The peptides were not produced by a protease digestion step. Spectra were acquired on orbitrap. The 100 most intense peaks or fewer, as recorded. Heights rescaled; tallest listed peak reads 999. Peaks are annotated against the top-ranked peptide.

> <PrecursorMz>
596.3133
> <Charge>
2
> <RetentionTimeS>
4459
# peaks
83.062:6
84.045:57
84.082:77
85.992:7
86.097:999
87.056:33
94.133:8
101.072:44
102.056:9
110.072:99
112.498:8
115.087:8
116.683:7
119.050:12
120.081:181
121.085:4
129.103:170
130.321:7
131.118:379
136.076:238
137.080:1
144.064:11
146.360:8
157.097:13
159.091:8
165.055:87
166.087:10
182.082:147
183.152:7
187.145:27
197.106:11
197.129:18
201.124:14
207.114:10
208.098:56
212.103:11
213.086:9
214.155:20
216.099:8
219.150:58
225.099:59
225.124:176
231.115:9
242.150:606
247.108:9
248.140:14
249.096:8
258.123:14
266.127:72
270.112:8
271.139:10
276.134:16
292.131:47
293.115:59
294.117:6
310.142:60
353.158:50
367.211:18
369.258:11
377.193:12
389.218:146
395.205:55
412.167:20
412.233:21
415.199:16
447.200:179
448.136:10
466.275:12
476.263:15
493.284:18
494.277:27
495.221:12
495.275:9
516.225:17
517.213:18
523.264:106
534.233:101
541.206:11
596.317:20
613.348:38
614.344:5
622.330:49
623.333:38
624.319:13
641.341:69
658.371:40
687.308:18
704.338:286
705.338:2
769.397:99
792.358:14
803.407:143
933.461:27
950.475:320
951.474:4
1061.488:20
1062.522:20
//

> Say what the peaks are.
182.082 [y1 +Y]; 310.142 [y2 +Q]; 447.200 [y3 +H]; 534.233 [y4 +S]; 704.338 [y6 +GL]; 803.407 [y7 +V]; 950.475 [y8 +F]; 242.150 [b2 +LQ]; 389.218 [b3 +F]; 292.131 [y2-H2O]; 293.115 [y2-NH3]; 516.225 [y4-H2O]; 687.308 [y6-NH3]; 225.124 [b2-NH3]; 214.155 [a2]; 596.317 [p++]; 129.103 [internal VG-CO]; 157.097 [internal VG]; 197.106 [internal SH-CO]; 201.124 [internal LS]; 225.099 [internal SH]; 248.140 [internal QF-CO]; 266.127 [internal HQ]; 276.134 [internal QF]; 353.158 [internal SHQ]; 395.205 [internal GLSH]; 84.045 [Q-NH3 immonium]; 86.097 [L/I immonium]; 101.072 [Q immonium]; 110.072 [H immonium]; 120.081 [F immonium]; 136.076 [Y immonium]; 121.085 [F immonium 13C]; 137.080 [Y immonium 13C]; 294.117 [y2-NH3 13C]; 705.338 [y6 13C]; 951.474 [y8 13C]

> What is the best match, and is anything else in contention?
- LQFVGLSHQY	0.99